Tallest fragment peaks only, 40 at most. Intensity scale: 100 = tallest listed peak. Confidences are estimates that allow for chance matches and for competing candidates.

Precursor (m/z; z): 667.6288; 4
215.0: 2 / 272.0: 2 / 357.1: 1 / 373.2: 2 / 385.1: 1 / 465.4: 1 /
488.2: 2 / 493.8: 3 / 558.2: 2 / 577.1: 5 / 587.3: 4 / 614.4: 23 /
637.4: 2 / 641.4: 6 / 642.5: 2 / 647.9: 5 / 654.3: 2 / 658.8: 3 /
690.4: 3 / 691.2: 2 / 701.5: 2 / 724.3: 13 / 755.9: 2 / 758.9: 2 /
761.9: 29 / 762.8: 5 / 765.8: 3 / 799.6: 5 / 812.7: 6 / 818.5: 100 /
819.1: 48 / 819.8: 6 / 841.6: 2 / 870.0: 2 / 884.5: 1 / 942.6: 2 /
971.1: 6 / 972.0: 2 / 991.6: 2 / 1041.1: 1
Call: TIGILTKPDLVDKGTEDK(cam)VVDVVR, probability 0.45 or TIGILTKPDLVDKGTED(cam)KVVDVVR, probability 0.15 or TIGILTKPDLVDKGTE(cam)DKVVDVVR, probability 0.10
The peaks do not settle the modification site.
Precursor neutral mass: 2666.486 Da
What each peak is, assuming the first:
215.0: 2 ? / 272.0: 2 ? / 357.1: 1 ? / 373.2: 2 ? / 385.1: 1 ? / 465.4: 1 ? /
488.2: 2 ? / 493.8: 3 y8^2 / 558.2: 2 ? / 577.1: 5 ? / 587.3: 4 y5 / 614.4: 23 ? /
637.4: 2 ? / 641.4: 6 ? / 642.5: 2 ? / 647.9: 5 y17^3 / 654.3: 2 ? / 658.8: 3 ? /
690.4: 3 ? / 691.2: 2 ? / 701.5: 2 ? / 724.3: 13 y19^3 / 755.9: 2 ? / 758.9: 2 y13^2 /
761.9: 29 y20^3 / 762.8: 5 ? / 765.8: 3 ? / 799.6: 5 ? / 812.7: 6 ? / 818.5: 100 y22^3 /
819.1: 48 ? / 819.8: 6 ? / 841.6: 2 ? / 870.0: 2 ? / 884.5: 1 ? / 942.6: 2 ? /
971.1: 6 y17^2 / 972.0: 2 ? / 991.6: 2 ? / 1041.1: 1 ?

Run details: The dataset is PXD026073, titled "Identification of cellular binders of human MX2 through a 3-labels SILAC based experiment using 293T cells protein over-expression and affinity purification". Sample origin: Homo sapiens. Protease: trypsin. Mass spectrometer: LTQ Orbitrap Velos. Fragment tolerance: 0.5 m/z.